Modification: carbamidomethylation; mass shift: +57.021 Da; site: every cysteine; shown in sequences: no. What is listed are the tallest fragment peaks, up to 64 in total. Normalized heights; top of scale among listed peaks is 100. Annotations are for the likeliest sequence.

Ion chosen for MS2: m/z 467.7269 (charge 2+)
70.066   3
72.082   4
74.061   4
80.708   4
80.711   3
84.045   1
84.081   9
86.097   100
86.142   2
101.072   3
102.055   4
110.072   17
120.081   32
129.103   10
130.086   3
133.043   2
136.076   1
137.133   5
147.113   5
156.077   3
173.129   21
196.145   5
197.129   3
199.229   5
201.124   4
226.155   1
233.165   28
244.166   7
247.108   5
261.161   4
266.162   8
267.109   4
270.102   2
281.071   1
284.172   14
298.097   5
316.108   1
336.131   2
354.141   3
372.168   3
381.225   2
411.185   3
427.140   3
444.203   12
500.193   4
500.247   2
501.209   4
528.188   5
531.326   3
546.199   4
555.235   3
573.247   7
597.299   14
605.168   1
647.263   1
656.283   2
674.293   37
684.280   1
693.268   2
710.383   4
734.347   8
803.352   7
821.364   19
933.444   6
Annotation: [(74.061, "immonium T"), (84.045, "immonium E-H2O"), (84.081, "immonium K-NH3"), (86.097, "immonium L/I"), (102.055, "immonium E"), (110.072, "immonium H"), (120.081, "immonium F"), (129.103, "y1-H2O"), (130.086, "y1-NH3"), (133.043, "immonium C(cam)"), (147.113, "y1"), (233.165, "a2"), (261.161, "b2"), (266.162, "y2-H2O"), (270.102, "internal CH-CO"), (284.172, "y2"), (298.097, "internal CH"), (411.185, "y6^2"), (427.140, "internal ECH"), (444.203, "y3"), (528.188, "internal TECH"), (555.235, "y4-H2O"), (573.247, "y4"), (656.283, "y5-H2O"), (674.293, "y5"), (803.352, "y6-H2O"), (821.364, "y6")]
Sequence: IFTECHK
Confidence in the match: confident
Competing matches: none
Chemical formula: C41H63N11O12S
Precursor error: +1.5 ppm
Share of listed intensity explained: 70%
Backbone bonds with an ion: 6 of 6
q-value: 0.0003
Protein match: Queuine tRNA-ribosyltransferase (tgt, A0A0B7GVY5)
Location: 6-12
Order not fixed by the main ion series: none

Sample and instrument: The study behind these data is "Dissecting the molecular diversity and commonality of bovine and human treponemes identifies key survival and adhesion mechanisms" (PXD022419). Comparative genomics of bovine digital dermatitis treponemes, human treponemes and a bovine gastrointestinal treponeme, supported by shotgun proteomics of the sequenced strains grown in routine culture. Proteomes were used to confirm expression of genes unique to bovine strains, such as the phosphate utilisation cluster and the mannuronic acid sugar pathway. The sample: organism: Treponema phagedenis; material: cell pellet. The digestion used trypsin. Measurements were performed with Q Exactive as the instrument.